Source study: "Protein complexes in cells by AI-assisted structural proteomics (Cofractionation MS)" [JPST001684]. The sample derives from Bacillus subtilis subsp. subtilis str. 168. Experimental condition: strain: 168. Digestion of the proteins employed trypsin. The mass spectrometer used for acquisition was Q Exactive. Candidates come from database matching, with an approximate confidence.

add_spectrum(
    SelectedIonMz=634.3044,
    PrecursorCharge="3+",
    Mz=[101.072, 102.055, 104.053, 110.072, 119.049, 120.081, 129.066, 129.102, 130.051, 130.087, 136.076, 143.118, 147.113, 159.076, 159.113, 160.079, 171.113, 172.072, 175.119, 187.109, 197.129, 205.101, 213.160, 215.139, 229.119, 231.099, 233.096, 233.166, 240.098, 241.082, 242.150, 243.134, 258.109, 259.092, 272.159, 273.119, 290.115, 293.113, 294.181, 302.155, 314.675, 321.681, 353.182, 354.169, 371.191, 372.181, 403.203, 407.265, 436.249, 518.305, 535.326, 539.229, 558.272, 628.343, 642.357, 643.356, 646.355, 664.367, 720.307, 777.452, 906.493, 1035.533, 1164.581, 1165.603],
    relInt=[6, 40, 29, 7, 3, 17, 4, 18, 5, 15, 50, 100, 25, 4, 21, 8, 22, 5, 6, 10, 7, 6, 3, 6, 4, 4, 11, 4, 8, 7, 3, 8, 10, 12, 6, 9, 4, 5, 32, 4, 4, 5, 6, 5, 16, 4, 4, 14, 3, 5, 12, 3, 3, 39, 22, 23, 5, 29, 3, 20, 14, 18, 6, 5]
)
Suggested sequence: GIMTGNYEEEIEQLFK (firm, 99%)
Error: -0.6 ppm | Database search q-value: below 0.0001 | Protein's organism: Bacillus subtilis | Precursor neutral mass: 1899.891 Da
What each peak is: 143.118 = a2, 136.076 = immonium Y, 102.055 = immonium E, 294.181 = y2, 664.367 = y5, 104.053 = immonium M, 147.113 = y1, 171.113 = b2, 777.452 = y6, 129.102 = y1-H2O, 1035.533 = y8, 120.081 = immonium F, 371.191 = int(IEQ), 130.087 = y1-NH3, 906.493 = y7, 407.265 = y3, 259.092 = int(EE), 535.326 = y4, 233.096 = int(MT), 258.109 = int(EQ), 273.119 = int(TGN), 243.134 = int(EI), 240.098 = int(EQ-H2O), 241.082 = int(EE-H2O), 205.101 = int(MT-CO), 215.139 = int(EI-CO), 101.072 = immonium Q, 353.182 = int(IEQ-H2O), 1164.581 = y9, 293.113 = int(YE), 172.072 = int(GN), 646.355 = y5-H2O, 403.203 = b4, 290.115 = int(MTG), 231.099 = int(EE-CO), 302.155 = b3, 159.076 = int(TG), 242.150 = int(QL), 720.307 = b7-NH3